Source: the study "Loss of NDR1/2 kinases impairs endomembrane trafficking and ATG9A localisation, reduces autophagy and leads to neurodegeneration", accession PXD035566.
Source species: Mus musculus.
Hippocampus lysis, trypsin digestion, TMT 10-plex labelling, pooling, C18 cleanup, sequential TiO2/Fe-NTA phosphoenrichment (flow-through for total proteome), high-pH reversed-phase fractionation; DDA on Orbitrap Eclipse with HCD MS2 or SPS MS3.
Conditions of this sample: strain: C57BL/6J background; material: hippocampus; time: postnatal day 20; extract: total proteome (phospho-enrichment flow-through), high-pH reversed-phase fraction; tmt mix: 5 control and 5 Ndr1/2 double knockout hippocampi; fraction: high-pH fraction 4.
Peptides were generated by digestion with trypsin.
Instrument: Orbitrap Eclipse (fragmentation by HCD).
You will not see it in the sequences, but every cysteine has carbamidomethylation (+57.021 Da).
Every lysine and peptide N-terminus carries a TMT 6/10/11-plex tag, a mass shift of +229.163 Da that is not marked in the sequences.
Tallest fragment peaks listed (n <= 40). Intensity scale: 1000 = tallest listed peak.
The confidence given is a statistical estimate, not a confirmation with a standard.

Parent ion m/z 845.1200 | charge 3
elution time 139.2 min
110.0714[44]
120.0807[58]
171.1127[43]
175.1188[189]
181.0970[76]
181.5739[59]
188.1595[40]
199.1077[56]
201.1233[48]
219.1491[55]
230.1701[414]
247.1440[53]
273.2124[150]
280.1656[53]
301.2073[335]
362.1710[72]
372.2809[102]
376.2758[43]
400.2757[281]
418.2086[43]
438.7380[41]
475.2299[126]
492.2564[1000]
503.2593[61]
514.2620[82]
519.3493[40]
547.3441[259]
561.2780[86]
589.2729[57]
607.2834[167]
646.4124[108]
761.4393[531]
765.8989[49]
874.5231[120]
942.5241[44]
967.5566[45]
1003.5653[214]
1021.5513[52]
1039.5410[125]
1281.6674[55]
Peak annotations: 175.1188 y1 | 492.2564 y4 | 607.2834 y5 | 438.7380 y7++ | 503.2593 y8++ | 765.8989 y13++ | 301.2073 b1 | 400.2757 b2 | 547.3441 b3 | 646.4124 b4 | 761.4393 b5 | 874.5231 b6 | 1003.5653 b7 | 1021.5513 b16++ | 418.2086 y3-NH3 | 475.2299 y4-NH3 | 273.2124 a1 | 372.2809 a2 | 519.3493 a3 | 171.1127 internal PT-CO | 181.0970 internal PT-H2O | 199.1077 internal PT | 201.1233 internal TV | 219.1491 internal VF-CO | 247.1440 internal VF | 362.1710 internal FVD | 514.2620 internal DEIR | 120.0807 F immonium | 230.1701 cleaved tag
Top hit: AVFVDLEPTVIDEIRN(+0.98)GPYR
Conf.: high, 99%
Molecular formula: C112[13C]4H182N27[15N]O35
Organism: Mus musculus
Neutral mass: 2532.338 Da
Stretches of unproven order: P8-D12, I14-R15, G17-Y19